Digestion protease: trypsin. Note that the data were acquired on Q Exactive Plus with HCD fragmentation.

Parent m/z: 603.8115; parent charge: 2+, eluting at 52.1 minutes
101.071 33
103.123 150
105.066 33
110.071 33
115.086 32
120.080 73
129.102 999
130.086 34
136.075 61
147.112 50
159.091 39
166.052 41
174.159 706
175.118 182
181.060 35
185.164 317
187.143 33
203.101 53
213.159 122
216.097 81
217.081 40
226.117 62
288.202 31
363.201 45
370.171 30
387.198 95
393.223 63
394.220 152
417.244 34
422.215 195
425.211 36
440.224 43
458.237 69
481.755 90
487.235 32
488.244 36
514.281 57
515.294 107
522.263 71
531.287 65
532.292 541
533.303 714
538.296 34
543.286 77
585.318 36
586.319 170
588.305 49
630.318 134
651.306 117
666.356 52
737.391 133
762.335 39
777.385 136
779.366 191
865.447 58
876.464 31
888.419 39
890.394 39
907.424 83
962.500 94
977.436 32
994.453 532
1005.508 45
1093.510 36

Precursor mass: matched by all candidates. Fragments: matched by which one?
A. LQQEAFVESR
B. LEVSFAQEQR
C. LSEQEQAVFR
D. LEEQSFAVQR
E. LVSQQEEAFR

Choice E (LVSQQEEAFR). Match counts for b and y ions: 2 for A, 2 for B, 2 for C, 2 for D and 9 for E.

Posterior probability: 99%
Ion assignments: 994.45 [y8], 185.16 [a2], 779.37 [y6], 175.12 [y1], 213.16 [b2], 651.31 [y5], 907.42 [y7], 120.08 [imm(F)], 522.26 [y4], 393.22 [y3], 890.39 [y7-NH3], 762.34 [y6-NH3], 1093.51 [y9], 538.30 [b5-H2O], 101.07 [imm(Q)], 977.44 [y8-NH3]